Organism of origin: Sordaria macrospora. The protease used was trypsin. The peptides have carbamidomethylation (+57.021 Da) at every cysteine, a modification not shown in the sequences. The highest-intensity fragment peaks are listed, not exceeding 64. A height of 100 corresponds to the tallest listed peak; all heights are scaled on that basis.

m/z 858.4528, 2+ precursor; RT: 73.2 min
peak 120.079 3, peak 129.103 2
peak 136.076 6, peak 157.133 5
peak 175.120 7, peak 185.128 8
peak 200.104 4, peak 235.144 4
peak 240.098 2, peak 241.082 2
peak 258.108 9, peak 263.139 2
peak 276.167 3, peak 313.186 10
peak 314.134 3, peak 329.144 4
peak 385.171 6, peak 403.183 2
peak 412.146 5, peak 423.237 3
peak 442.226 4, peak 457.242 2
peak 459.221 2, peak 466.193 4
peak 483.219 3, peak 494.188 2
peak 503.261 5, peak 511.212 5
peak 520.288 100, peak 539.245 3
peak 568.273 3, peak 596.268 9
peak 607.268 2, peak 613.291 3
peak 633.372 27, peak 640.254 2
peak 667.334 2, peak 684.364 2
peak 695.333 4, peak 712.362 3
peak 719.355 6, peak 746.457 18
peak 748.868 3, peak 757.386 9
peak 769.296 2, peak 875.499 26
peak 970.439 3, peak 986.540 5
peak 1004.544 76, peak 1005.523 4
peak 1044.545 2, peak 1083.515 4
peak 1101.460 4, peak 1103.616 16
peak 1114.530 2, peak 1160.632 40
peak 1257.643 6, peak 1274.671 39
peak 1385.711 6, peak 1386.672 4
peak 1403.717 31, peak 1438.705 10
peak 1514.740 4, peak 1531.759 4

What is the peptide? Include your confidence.
LAQENGVEELLPFTR [99%]

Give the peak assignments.
immonium F (120.079); a2 (157.133); y1 (175.120); b2 (185.128); AQ internal (200.104); QE-H2O internal (240.098); QE internal (258.108); y2 (276.167); b3 (313.186); AQE internal (329.144); y3 (423.237); b4 (442.226); y4-NH3 (503.261); y4 (520.288); b5-NH3 (539.245); b6-NH3 (596.268); b6 (613.291); y5 (633.372); a7 (684.364); b7-NH3 (695.333); b7 (712.362); y6 (746.457); y13-H2O++ (757.386); y7 (875.499); b9 (970.439); y8-H2O (986.540); y8 (1004.544); y9 (1103.616); y10 (1160.632); y11-NH3 (1257.643); y11 (1274.671); y12-H2O (1385.711); y12-NH3 (1386.672); y12 (1403.717); y13-NH3 (1514.740); y13 (1531.759)

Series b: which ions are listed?
b2, b3, b4, b6, b7 and b9.

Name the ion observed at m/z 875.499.
At m/z 875.499 the ion is y7, which denotes the last 7 residues (ELLPFTR), charge 1+.

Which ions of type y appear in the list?
y1, y2, y3, y4, y5, y6, y7, y8, y9, y10, y11, y12 and y13.

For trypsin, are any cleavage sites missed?
It has none.